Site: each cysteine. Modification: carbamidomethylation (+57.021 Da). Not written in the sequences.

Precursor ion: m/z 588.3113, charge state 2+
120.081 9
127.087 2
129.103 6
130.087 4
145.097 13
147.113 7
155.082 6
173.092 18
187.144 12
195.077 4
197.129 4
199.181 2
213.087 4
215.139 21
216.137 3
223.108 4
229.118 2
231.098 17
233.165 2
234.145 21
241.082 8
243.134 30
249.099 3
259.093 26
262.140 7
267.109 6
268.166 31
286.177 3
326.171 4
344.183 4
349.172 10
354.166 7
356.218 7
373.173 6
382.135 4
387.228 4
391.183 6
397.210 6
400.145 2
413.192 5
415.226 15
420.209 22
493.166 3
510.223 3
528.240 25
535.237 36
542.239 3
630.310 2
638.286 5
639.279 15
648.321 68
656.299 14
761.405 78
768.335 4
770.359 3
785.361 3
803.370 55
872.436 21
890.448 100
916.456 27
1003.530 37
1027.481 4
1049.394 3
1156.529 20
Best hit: ATIEIIDADSK
Conf.: 99%
Formula: C50H86N12O20
Theoretical neutral mass: 1174.6081 Da
Precursor mass error: -0.1 ppm
Matched intensity: 63%
Bond coverage: 9 of 10
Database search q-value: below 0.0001
Precursor neutral mass: 1174.608 Da
Residues the ladder does not order: A1-T2
Annotated peaks: 129.103 = y1-H2O, 130.087 = y1-NH3, 145.097 = a2, 147.113 = y1, 155.082 = b2-H2O, 173.092 = b2, 187.144 = int(TI-CO), 197.129 = int(TI-H2O), 215.139 = int(TI), 216.137 = y2-H2O, 229.118 = int(ID), 234.145 = y2, 243.134 = int(IE), 268.166 = b3-H2O, 286.177 = b3, 326.171 = int(TIE-H2O), 344.183 = int(TIE), 349.172 = y3, 356.218 = int(IEI), 397.210 = b4-H2O, 420.209 = y4, 535.237 = y5, 630.310 = y6-H2O, 648.321 = y6, 761.405 = y7, 872.436 = y8-H2O, 890.448 = y8, 1003.530 = y9

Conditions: Species listed for the study: Spodoptera frugiperda and Trichoplusia ni. Sample details: strain: High Five; material: cells; extract: tryptic peptides, high pH reversed-phase prefractionated; method: MaxQuant Andromeda peak list, HCD FTMS. The enzyme used for digestion was trypsin. The software merged each recognised isotope cluster into one peak at charge 1.